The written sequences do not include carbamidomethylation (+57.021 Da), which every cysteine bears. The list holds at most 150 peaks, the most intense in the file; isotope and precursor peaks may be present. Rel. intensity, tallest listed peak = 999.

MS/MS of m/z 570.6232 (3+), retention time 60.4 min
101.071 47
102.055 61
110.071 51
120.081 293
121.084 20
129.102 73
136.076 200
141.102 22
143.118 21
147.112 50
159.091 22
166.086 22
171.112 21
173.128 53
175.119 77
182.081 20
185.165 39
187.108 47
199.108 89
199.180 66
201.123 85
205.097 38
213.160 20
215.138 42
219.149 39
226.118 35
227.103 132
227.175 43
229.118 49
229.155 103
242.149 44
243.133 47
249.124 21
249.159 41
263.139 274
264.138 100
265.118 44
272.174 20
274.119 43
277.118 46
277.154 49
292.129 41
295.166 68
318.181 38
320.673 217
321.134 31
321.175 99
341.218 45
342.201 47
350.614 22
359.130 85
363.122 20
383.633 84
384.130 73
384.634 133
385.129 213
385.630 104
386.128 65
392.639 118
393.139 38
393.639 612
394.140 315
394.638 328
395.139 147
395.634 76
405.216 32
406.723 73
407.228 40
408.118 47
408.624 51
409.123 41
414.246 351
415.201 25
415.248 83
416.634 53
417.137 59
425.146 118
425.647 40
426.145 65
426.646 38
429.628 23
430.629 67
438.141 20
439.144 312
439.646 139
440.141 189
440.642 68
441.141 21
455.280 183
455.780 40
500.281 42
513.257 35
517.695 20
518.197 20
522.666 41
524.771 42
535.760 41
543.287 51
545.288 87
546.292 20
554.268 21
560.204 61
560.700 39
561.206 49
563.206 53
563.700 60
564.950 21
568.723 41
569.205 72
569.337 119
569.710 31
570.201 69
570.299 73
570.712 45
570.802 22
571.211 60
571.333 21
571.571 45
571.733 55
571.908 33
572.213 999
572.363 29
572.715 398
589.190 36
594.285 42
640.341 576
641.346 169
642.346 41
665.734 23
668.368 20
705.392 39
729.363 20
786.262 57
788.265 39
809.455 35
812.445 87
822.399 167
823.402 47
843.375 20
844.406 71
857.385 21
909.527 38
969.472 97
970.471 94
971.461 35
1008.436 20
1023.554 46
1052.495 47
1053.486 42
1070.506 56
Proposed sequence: LLDHDLDFTPEPAAR
Confidence: 0.99
Chemical formula: C76H116N20O25
Theoretical neutral mass: 1708.8420 Da
Explained intensity: 25%
Cleavages seen: 9 of 14
Protein's organism: Homo sapiens
Neutral mass: 1708.848 Da
Specificity: one end was not made by the enzyme
Peak labels:
102.055,immonium E
110.071,immonium H
120.081,immonium F
121.084,immonium F isotope
175.119,y1
199.180,a2
227.175,b2
263.139,y5-H2O++
320.673,y6++
321.175,y6++ isotope
342.201,b3
414.246,y4
415.248,y4 isotope
535.760,b9++
543.287,y5
564.950,parent-NH3+++
594.285,b5
640.341,y6
641.346,y6 isotope
642.346,y6 2nd isotope
822.399,b7
823.402,b7 isotope
969.472,b8
970.471,b8 isotope
1052.495,b9-H2O
1070.506,b9

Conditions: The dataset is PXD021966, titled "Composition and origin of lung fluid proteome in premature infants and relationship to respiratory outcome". Sample species: Homo sapiens. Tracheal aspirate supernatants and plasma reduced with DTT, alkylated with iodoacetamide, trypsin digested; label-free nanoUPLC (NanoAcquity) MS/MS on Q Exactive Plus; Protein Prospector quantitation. Digest: trypsin. Method used for fragmentation: HCD.